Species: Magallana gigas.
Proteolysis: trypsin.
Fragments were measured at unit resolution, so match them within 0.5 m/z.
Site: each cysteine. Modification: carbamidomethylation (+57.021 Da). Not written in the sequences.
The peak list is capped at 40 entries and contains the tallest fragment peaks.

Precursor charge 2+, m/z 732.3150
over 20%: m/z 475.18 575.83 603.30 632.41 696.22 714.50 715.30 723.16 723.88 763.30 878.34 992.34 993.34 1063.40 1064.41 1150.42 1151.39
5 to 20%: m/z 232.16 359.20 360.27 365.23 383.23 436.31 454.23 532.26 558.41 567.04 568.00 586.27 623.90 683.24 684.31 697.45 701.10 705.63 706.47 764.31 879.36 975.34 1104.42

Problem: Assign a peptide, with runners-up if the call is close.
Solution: EALSANDCQDQGR
Confidence: high, 99%

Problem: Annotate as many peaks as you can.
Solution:
- y2, 232.16
- y3, 360.27
- b4-H2O, 383.23
- b5-H2O, 454.23
- y4, 475.18
- y9²⁺, 532.26
- y10²⁺, 575.83
- b6, 586.27
- y5, 603.30
- y11²⁺, 632.41
- b7-H2O, 683.24
- prec-H2O²⁺, 723.16
- y6, 763.30
- y6+i, 764.31
- y7, 878.34
- y7+i, 879.36
- y8-NH3, 975.34
- y8, 992.34
- y8+i, 993.34
- y9, 1063.40
- y9+i, 1064.41
- b10, 1104.42
- y10, 1150.42
- y10+i, 1151.39

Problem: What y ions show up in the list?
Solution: y2, y3, y4, y5, y6, y7, y8, y9, y10 and y11.

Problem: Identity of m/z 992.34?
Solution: You are looking at y8 at m/z 992.34, which corresponds to the last 8 residues (NDCQDQGR), charge 1+.

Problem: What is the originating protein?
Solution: Glycogen debranching enzyme (A0A8W8NU04), residues 620 to 632 (other genes whose proteins hold it: 1).

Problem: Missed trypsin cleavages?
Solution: Count: 0.